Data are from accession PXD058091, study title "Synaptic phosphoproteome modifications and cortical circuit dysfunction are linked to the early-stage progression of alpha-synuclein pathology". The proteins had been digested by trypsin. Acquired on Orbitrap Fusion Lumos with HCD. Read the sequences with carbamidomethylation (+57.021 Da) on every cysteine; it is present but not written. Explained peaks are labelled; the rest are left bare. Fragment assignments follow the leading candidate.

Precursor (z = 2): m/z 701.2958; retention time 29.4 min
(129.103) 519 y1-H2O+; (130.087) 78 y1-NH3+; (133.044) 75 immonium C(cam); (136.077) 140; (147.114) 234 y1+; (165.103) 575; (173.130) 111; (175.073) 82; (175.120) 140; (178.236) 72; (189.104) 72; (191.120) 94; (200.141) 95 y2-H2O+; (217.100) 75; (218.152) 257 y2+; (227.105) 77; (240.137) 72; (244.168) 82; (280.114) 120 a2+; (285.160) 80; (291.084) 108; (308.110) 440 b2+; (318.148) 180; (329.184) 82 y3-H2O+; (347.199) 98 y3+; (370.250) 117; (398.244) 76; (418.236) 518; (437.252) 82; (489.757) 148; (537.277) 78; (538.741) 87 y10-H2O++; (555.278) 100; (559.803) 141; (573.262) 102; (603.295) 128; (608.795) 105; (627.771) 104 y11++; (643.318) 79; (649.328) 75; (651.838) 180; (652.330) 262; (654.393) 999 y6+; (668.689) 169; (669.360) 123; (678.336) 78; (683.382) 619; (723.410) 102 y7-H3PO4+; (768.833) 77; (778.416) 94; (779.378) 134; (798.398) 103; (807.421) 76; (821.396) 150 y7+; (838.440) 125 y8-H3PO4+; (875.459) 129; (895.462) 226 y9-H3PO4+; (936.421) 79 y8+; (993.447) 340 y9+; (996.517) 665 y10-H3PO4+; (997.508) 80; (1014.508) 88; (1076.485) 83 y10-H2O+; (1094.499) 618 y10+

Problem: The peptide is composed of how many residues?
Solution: 12 residues long.

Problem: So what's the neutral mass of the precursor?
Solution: 1400.577 Da = 2 × (m/z − 1.00728).

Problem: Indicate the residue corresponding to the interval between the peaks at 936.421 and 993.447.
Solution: The gap comes to 57.026. The residue that fits is glycine (G), residue mass 57.021.

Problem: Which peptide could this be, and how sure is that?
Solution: FCTGDS(ph)PPLEAK, 99%

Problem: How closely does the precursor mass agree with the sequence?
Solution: theoretical_mz=701.2914; error=+6.2 ppm.

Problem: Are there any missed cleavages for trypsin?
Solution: No, none.

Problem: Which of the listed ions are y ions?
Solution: y1, y2, y3, y6, y7, y8, y9, y10 and y11.

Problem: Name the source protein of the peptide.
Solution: Ankyrin repeat domain-containing protein SOWAHC (Sowahc, Q8C0J6), residues 77 to 88.